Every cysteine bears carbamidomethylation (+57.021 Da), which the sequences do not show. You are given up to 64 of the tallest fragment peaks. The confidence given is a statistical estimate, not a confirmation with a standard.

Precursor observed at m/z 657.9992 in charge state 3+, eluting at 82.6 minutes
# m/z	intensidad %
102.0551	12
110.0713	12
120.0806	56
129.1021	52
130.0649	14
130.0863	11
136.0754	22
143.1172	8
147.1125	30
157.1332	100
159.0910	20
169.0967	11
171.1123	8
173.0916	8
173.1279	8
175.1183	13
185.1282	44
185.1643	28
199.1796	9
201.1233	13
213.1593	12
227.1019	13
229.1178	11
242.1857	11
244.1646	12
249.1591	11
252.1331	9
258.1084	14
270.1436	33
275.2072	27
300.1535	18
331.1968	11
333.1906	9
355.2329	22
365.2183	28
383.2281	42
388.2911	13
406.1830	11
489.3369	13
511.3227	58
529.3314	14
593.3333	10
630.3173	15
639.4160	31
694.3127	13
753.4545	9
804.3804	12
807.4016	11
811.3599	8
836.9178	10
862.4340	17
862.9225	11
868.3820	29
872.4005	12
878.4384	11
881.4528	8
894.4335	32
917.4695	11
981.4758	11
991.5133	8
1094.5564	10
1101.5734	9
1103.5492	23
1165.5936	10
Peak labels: 102.0551 -> imm E | 110.0713 -> imm H | 120.0806 -> imm F | 129.1021 -> y1-H2O | 130.0863 -> y1-NH3 | 147.1125 -> y1 | 157.1332 -> a2 | 185.1282 -> b2 | 258.1084 -> internal-DAA | 300.1535 -> b3 | 355.2329 -> internal-ALLG | 406.1830 -> y7(2+) | 807.4016 -> b8 | 811.3599 -> y7 | 836.9178 -> y16(2+) | 862.4340 -> y17-CH4SO(2+) | 868.3820 -> y8 | 878.4384 -> b9 | 894.4335 -> y17(2+) | 917.4695 -> y9-CH4SO | 981.4758 -> y9 | 991.5133 -> b10 | 1094.5564 -> y10 | 1165.5936 -> y11
Possible sequences: {"ALDAAVEHALLGPM(+15.99)TGFDK": "fairly confident, 90%"}
Monoisotopic mass: 1970.9772 Da; Error: -0.7 ppm; Backbone bonds with an ion: 8 of 18; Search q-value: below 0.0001; Observed mass: 1970.976 Da; Stretches of unproven order: A1-L2, A4-H8, P13-D18

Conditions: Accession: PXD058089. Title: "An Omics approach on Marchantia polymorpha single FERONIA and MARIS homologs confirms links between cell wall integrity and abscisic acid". organism=Marchantia polymorpha. Conditions of this sample: run type: fraction series; material: thallus with rhizoids; pooled conditions: Tak-1, Tak-2, Mpfer-1, Mpmri-1; extract: strong cation exchange fractionation; fraction: SCX fraction 8. The proteins were cleaved with trypsin. Acquired on Q Exactive Plus with HCD.